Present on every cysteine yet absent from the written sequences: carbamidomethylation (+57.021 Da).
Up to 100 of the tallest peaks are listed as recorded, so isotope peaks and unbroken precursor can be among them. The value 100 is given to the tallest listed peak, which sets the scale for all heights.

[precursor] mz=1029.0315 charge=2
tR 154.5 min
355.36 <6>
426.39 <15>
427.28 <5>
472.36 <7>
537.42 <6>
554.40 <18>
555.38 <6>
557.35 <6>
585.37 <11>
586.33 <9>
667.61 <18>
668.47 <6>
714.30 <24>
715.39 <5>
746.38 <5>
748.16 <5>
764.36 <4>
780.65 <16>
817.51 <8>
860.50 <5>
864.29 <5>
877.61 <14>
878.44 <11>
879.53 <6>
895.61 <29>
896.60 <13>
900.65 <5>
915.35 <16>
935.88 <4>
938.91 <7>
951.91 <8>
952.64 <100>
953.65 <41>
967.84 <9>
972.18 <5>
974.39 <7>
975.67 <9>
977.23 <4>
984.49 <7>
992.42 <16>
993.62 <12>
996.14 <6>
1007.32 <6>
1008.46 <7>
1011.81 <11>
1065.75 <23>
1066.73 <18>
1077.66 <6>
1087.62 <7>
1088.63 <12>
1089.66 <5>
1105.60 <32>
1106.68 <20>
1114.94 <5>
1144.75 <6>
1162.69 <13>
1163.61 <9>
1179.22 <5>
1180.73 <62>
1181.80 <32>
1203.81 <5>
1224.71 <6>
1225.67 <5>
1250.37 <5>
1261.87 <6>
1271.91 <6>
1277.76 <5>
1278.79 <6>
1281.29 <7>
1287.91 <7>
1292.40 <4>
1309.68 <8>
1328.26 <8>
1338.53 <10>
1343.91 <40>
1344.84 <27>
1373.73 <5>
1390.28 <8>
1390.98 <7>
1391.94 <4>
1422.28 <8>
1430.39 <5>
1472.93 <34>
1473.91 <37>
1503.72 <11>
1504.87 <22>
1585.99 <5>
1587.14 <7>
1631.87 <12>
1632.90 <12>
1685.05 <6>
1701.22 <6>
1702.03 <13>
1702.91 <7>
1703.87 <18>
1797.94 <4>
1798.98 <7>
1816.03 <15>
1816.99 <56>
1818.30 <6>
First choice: DLQDIEYDLGDLLQAISK[Label:13C(6)15N(2)] [99%]
Formula: C84[13C]6H145N19[15N]2O33; Explained intensity: 68%; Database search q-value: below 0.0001; Protein match: tRNA-2-methylthio-N(6)-dimethylallyladenosine synthase (miaB, A6QGJ1); Observed mass: 2056.048 Da; Order taken from the database: D1-L2, Q3-D4, S17-K18
Peak assignments: 355.36 = y3 | 426.39 = y4 | 554.40 = y5 | 667.61 = y6 | 780.65 = y7 | 895.61 = y8 | 952.64 = y9 | 1065.75 = y10 | 1180.73 = y11 | 1343.91 = y12 | 1472.93 = y13 | 1585.99 = y14 | 915.35 = y16^2 | 472.36 = b4 | 585.37 = b5 | 714.30 = b6 | 992.42 = b8 | 1105.60 = b9 | 1162.69 = b10 | 1277.76 = b11 | 1503.72 = b13 | 1631.87 = b14 | 1702.91 = b15 | 1816.03 = b16 | 537.42 = y5-NH3 | 860.50 = b7-NH3 | 1087.62 = b9-H2O | 1088.63 = b9-NH3 | 1144.75 = b10-H2O | 1373.73 = b12-NH3 | 1685.05 = b15-H2O | 1797.94 = b16-H2O | 1798.98 = b16-NH3 | 557.35 = a5 | 1077.66 = a9 | 877.61 = y8-H2O or b7 | 427.28 = y4+i | 555.38 = y5+i | 668.47 = y6+i | 715.39 = b6+i | 896.60 = y8+i | 953.65 = y9+i | 993.62 = b8+i | 1066.73 = y10+i | 1089.66 = b9-NH3+i | 1106.68 = b9+i | 1163.61 = b10+i | 1181.80 = y11+i | 1344.84 = y12+i | 1473.91 = y13+i | 1632.90 = b14+i

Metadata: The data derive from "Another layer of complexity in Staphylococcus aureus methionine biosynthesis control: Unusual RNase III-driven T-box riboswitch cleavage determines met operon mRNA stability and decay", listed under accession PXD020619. Species of origin: Staphylococcus aureus subsp. aureus str. Newman. Digestion: trypsin. For these spectra the fragmentation method was CID. Fragments were measured at unit resolution, so match them within 0.5 m/z.